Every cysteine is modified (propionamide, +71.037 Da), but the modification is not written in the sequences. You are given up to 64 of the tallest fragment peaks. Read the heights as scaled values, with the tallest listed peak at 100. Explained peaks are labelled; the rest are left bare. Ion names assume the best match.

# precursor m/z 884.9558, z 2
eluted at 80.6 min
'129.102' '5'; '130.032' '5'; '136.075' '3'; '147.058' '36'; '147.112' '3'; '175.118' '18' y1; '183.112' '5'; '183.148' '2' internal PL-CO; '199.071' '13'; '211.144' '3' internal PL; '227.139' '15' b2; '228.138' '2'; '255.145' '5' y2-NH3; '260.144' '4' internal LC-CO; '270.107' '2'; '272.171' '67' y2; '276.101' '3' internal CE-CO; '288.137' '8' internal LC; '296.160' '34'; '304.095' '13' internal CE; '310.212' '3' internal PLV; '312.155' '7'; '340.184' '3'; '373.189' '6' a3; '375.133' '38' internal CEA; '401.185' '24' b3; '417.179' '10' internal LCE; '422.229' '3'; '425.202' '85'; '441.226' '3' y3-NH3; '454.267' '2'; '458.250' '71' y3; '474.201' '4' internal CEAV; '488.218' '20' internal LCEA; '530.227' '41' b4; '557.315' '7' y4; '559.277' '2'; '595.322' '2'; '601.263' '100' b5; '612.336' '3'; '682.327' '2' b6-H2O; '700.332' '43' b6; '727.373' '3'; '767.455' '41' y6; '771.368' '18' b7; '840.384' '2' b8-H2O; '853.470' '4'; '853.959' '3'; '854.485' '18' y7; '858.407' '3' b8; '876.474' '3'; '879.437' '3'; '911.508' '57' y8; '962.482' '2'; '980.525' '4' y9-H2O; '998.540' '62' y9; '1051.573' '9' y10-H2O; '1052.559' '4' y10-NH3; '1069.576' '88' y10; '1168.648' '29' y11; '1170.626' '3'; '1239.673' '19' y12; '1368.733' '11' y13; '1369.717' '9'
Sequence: [Acetyl]-ALCEAVASGSPLVWPR 99%
PTMs: acetylation on the N-terminus
Elemental formula: C79H125N21O23S
Precursor error: -0.4 ppm
Bond coverage: 13 of 15
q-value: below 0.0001
Organism: Bos taurus
Order not fixed by the main ion series: A1-L2, P11-L12

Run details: The sample under study is from Bos taurus. Conditions of this sample: strain: German Holstein; material: kidney cortex and medulla; medium: total mixed ration, 15% crude protein. Enzymatic digestion was performed using trypsin. The instrument was Q Exactive HF.